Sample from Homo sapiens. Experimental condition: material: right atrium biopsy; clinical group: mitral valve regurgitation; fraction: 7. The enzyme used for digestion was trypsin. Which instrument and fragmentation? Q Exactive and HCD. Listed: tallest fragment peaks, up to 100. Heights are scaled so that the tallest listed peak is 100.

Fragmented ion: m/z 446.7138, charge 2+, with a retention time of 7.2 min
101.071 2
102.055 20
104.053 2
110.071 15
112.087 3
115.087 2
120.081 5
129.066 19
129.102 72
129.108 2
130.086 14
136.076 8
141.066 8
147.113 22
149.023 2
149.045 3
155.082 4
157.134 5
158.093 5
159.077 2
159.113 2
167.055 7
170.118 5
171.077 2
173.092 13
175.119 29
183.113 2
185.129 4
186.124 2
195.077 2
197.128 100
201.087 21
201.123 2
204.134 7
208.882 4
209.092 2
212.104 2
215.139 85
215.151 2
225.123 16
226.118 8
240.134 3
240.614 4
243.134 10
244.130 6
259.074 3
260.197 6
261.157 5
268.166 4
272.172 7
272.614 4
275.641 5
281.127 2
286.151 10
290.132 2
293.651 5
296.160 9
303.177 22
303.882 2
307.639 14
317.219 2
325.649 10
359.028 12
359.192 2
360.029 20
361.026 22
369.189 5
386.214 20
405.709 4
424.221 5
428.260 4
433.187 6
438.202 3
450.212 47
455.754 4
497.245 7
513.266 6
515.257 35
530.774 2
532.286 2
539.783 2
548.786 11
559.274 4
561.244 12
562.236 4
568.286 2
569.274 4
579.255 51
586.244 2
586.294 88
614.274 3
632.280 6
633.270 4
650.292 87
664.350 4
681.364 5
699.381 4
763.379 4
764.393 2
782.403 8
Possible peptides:
#1 ELAEM[Oxidation]QR (prob. 99%)
Modifications: oxidation on M5; Chemical formula: C35H61N11O14S; Error: +1.2 ppm; Matched intensity: 51%; Backbone bonds with an ion: 6 of 6; From protein: Cingulin-like protein 1 (CGNL1, Q0VF96); Location: 985-991; Measured neutral mass: 891.413 Da; Order taken from the database: none
Matched peaks:
| m/z | ion |
|---|---|
| 586.294 | y5-CH4SO |
| 650.292 | y5 |
| 215.139 | a2 |
| 579.255 | y4 |
| 450.212 | y3 |
| 515.257 | y4-CH4SO |
| 175.119 | y1 |
| 303.177 | y2 |
| 102.055 | a1 |
| 386.214 | y3-CH4SO |
| 225.123 | b2-H2O |
| 561.244 | y4-H2O |
| 243.134 | b2 |
| 325.649 | y5++ |
| 286.151 | y2-NH3 |
| 296.160 | b3-H2O |
| 632.280 | y5-H2O |
| 433.187 | y3-NH3 |
| 293.651 | y5-CH4SO++ |
| 158.093 | y1-NH3 |
| 699.381 | y6-CH4SO |
| 763.379 | y6 |
| 633.270 | y5-NH3 |
| 112.087 | immonium R-NH3 |
| 438.202 | precursor-NH3++ |
| 281.127 | y4-H2O++ |
| 101.071 | immonium Q |
| 290.132 | y4++ |
| 104.053 | immonium M |